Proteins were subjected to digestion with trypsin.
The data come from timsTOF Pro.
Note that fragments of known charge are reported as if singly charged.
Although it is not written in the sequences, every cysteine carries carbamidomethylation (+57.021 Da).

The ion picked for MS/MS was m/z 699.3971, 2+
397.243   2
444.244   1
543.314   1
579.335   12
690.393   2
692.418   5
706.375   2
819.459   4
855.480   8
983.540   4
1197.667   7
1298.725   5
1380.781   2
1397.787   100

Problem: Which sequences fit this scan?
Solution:
#1 VTK[hydroxyisobutyryl]QYLPHVAR: 90%

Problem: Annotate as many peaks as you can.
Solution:
579.335  y5
692.418  y6
855.480  y7
983.540  y8
1197.667  y9
1298.725  y10
543.314  b4
706.375  b5
819.459  b6
397.243  b3-H2O
690.393  parent-H2O 2+
1397.787  parent
444.244  TK[hydroxyisobutyryl]Q internal

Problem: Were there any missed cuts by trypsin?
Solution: Zero.

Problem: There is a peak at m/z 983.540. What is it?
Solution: The ion y8 gives the peak at m/z 983.540; it corresponds to the last 8 residues (QYLPHVAR), charge 1+.

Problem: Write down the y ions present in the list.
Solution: y5, y6, y7, y8, y9 and y10.